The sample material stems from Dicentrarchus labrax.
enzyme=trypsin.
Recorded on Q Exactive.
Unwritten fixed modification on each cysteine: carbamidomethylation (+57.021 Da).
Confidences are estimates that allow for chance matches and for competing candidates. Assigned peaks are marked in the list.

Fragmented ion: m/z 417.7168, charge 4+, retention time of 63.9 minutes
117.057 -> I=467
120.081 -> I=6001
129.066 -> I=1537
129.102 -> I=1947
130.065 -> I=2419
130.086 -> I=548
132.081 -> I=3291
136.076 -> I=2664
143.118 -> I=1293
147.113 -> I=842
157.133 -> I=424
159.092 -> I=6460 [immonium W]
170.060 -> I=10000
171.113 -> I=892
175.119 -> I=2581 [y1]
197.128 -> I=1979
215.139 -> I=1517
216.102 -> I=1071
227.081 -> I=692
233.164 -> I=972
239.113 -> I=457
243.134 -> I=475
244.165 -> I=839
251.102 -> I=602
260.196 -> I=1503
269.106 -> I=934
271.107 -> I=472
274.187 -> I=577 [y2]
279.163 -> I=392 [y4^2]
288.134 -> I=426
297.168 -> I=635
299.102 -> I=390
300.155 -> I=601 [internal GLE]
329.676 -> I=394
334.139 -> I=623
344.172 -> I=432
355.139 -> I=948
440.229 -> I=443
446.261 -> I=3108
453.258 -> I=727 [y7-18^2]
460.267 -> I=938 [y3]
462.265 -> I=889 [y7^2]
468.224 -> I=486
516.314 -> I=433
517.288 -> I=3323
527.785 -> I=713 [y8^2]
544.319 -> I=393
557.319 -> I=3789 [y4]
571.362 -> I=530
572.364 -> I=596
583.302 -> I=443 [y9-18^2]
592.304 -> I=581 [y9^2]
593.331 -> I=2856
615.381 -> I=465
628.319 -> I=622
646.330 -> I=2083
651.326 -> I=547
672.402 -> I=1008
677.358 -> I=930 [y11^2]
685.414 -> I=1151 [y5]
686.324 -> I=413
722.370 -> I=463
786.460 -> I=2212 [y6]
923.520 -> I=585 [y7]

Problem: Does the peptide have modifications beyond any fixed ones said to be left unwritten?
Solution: No.

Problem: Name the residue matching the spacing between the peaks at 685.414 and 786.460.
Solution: The two peaks differ by 101.046; this matches threonine (T), residue mass 101.048.

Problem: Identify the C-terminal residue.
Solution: That is arginine (R).

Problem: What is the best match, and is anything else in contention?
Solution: {"WGAGLEMHTKPWVR": "high"}

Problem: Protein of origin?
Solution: Hcy-binding domain-containing protein (A0A8C4IDY6), residues 324 to 337; the same sequence is also encoded elsewhere (other genes: 5).

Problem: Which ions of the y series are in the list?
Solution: y1, y2, y3, y4, y5, y6, y7, y8, y9 and y11.

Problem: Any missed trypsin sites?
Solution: The peptide contains none.